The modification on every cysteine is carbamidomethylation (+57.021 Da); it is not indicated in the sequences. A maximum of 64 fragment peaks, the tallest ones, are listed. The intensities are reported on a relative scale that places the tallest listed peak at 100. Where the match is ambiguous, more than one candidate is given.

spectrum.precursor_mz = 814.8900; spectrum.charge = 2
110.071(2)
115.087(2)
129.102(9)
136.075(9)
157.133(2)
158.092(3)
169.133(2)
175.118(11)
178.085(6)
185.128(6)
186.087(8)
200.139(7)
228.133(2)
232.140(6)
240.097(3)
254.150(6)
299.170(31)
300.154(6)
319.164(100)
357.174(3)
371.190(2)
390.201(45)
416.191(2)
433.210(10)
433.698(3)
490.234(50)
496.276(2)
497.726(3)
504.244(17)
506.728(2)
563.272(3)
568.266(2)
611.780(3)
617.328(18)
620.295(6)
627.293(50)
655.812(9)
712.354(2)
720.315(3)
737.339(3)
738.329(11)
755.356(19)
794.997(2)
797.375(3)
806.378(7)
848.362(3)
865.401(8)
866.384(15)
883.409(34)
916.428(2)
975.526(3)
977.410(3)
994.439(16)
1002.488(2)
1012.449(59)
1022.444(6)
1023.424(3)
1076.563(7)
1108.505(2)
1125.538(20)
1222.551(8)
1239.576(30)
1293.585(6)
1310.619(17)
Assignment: (ac)-YLANIEQQHGNSGR
Probability: 99%
Calculated mass: 1627.7703 Da; Explained intensity: 91%; Bond coverage: 13 of 13; From protein: Nuclear pore complex protein Nup50 (NUP50, Q9UKX7); Protein's organism: Homo sapiens
Assigned peaks: [(175.12, "y1"), (232.14, "y2"), (433.21, "y4"), (490.23, "y5"), (627.29, "y6"), (755.36, "y7"), (883.41, "y8"), (1012.45, "y9"), (506.73, "y9^2"), (1125.54, "y10"), (563.27, "y10^2"), (1239.58, "y11"), (620.30, "y11^2"), (712.35, "y13^2"), (319.16, "b2"), (390.20, "b3"), (504.24, "b4"), (617.33, "b5"), (1002.49, "b8"), (1310.62, "b11"), (655.81, "b11^2"), (158.09, "y1-NH3"), (416.19, "y4-NH3"), (737.34, "y7-H2O"), (738.33, "y7-NH3"), (865.40, "y8-H2O"), (866.38, "y8-NH3"), (433.70, "y8-NH3^2"), (994.44, "y9-H2O"), (497.73, "y9-H2O^2"), (1108.51, "y10-NH3"), (1222.55, "y11-NH3"), (611.78, "y11-NH3^2"), (1293.59, "b11-NH3"), (178.09, "a1"), (806.38, "precursor-NH3^2"), (157.13, "int(LA-CO)"), (185.13, "int(LA)"), (186.09, "int(AN)"), (200.14, "int(NI-CO)"), (228.13, "int(NI)"), (299.17, "int(LAN)"), (357.17, "int(NIE)"), (371.19, "int(IEQ)"), (110.07, "imm. H"), (136.08, "imm. Y")]

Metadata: The sample was obtained from Homo sapiens. The protease here was trypsin. Dissociation method: HCD.